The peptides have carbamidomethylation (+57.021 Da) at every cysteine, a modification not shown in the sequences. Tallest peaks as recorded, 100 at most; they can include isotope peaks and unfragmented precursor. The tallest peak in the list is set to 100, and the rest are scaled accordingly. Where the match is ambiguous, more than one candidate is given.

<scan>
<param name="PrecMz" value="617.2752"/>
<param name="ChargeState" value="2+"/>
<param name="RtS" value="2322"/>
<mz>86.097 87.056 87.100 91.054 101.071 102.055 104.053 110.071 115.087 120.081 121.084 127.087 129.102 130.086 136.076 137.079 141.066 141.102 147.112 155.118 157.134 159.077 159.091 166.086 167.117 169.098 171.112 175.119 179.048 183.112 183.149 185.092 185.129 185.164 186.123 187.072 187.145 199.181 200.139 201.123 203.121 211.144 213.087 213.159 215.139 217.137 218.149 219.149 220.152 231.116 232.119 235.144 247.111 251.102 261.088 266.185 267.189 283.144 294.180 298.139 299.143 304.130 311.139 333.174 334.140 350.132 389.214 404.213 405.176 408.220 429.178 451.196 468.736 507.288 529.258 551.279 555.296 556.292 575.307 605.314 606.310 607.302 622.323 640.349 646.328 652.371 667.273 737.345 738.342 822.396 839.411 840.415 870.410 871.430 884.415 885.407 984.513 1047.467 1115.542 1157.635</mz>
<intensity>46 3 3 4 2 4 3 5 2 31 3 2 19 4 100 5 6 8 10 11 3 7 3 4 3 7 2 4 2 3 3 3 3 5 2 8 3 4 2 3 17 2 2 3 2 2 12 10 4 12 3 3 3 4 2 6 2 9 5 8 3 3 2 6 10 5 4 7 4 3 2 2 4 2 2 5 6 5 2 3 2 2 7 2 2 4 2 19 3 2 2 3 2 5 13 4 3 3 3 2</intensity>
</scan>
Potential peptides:
1. ADYFDAFADAK, 0.99
Chemical formula: C57H76N12O19; Calculated mass: 1232.5350 Da; Precursor mass error: +0.7 ppm; Matched intensity: 46%; Bond coverage: 9 of 10; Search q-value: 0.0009
Assigned peaks: imm. F at 120.081; imm. F M+1 at 121.084; y1-H2O at 129.102; y1-NH3 at 130.086; imm. Y at 136.076; imm. Y M+1 at 137.079; y1 at 147.112; a2 at 159.077; b2 at 187.072; y2-H2O at 200.139; y2-NH3 at 201.123; y2 at 218.149; y3 at 333.174; internal FDA at 334.140; b3 at 350.132; y4 at 404.213; internal DAFA at 405.176; y5 at 551.279; y6 at 622.323; y7 at 737.345; y7 M+1 at 738.342; y8 at 884.415; y9 at 1047.467

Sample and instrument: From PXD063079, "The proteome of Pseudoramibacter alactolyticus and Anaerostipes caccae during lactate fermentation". Species in the dataset: Anaerostipes caccae and Pseudoramibacter alactolyticus. Recorded for this sample: material: cells; time: mid-exponential phase. Proteolysis: trypsin. Acquisition details: instrument Q Exactive, fragmentation HCD.